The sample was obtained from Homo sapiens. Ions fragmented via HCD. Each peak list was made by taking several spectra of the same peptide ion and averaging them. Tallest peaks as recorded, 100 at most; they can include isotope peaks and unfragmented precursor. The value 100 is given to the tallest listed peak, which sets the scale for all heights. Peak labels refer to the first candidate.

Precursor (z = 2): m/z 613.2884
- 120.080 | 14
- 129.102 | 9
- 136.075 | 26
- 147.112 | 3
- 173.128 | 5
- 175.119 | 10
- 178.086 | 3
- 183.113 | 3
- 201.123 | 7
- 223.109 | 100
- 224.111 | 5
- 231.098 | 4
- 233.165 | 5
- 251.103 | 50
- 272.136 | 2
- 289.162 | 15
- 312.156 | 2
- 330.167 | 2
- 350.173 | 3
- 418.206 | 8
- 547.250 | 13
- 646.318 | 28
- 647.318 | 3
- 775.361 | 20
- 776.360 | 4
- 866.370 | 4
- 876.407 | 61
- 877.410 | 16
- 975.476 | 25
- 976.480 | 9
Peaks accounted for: 175.12 y1 +R, 289.16 y2 +N, 418.21 y3 +E, 547.25 y4 +E, 646.32 y5 +V, 775.36 y6 +E, 876.41 y7 +T, 975.48 y8 +V, 251.10 b2 +SY, 350.17 b3 +V, 272.14 y2-NH3, 223.11 a2, 173.13 int VT-CO, 183.11 int VT-H2O, 201.12 int VT, 231.10 int TE, 312.16 int VTE-H2O, 330.17 int VTE, 136.08 Y immonium, 224.11 a2 M+1, 647.32 y5 M+1, 776.36 y6 M+1, 877.41 y7 M+1, 976.48 y8 M+1
Proposed sequence: SYVTEVEENR
Match probability: 0.99
Mods: none; Theoretical neutral mass: 1224.5622 Da; Source protein: Desmocollin-1 (DSC1, Q08554); Position in protein: 358-367; Taxon: Homo sapiens